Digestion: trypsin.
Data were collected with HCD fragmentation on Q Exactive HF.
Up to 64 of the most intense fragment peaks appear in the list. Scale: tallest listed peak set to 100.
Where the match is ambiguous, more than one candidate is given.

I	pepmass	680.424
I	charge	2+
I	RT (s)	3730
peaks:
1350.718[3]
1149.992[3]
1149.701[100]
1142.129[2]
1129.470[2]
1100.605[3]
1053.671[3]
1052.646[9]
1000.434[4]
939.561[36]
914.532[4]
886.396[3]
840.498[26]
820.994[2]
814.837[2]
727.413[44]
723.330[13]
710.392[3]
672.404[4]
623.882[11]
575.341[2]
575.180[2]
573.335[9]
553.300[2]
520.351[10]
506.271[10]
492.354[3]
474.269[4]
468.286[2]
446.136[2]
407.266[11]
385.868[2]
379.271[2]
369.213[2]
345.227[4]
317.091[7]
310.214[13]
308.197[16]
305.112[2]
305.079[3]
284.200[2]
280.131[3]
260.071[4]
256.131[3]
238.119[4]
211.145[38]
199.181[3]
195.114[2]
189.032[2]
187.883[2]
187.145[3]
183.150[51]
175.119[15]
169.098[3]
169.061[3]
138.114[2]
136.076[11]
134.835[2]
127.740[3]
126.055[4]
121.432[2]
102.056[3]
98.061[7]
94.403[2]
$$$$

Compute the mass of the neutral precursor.
The value is 1358.833 Da, the product of (m/z − 1.00728) and 2.

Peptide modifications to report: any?
None to report.

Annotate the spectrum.
mz,ion
1149.701,y10
183.150,a2
727.413,y6
211.145,b2
939.561,y8
840.498,y7
308.197,b3
175.119,y1
310.214,internal PIV
407.266,internal PPIV
623.882,y11++
520.351,b5
1052.646,y9
492.354,a5
710.392,y6-NH3
102.056,E immonium
195.114,internal PP
553.300,internal PNEIV

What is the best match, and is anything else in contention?
LPPIVLPNEIVR
Probability: 99%

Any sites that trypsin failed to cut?
None were missed.